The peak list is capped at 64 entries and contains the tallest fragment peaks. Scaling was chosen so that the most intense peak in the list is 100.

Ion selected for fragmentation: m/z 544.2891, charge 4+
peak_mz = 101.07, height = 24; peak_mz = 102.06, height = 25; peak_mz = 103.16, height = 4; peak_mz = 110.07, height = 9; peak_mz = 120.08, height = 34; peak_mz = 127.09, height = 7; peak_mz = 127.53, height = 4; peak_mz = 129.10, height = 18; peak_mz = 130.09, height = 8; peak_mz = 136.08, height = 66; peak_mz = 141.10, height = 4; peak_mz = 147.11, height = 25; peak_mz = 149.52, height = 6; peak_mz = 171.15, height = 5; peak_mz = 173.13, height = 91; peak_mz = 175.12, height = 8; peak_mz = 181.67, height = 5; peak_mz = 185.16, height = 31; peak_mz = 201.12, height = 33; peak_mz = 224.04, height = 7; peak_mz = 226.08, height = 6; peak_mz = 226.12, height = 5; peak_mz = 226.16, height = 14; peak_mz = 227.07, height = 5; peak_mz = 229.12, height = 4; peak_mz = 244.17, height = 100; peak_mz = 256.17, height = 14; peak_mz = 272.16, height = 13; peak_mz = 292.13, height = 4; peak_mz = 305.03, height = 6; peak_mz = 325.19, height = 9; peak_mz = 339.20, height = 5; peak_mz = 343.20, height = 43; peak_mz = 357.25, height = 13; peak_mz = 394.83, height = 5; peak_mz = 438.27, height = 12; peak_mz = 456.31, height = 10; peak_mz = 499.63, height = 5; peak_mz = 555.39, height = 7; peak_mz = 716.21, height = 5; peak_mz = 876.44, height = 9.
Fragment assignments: [(147.11, "y1"), (244.17, "y2"), (357.25, "y3"), (456.31, "y4"), (555.39, "y5"), (201.12, "b2"), (272.16, "b3"), (343.20, "b4"), (129.10, "y1-H2O"), (130.09, "y1-NH3"), (226.16, "y2-H2O"), (325.19, "b4-H2O"), (438.27, "b5-H2O"), (173.13, "a2"), (256.17, "AAI internal"), (292.13, "YQ internal"), (101.07, "Imm-Q"), (102.06, "Imm-E"), (136.08, "Imm-Y")]
Possible peptides:
- TVAAILENYQQEDGSVVIPK: fairly confident
Modifications: none
Precursor error: +0.3 ppm
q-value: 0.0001
Measured neutral mass: 2173.127 Da
Order not fixed by the main ion series: T1-V2, I5-S15

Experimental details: Material from Bacillus subtilis subsp. subtilis str. 168 was analysed. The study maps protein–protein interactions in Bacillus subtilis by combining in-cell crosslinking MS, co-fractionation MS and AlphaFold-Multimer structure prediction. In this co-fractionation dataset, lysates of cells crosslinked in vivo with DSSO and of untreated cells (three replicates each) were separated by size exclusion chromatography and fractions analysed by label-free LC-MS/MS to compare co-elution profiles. Conditions of this sample: strain: 168. Digestion protease: trypsin. Instrument for these spectra: Q Exactive.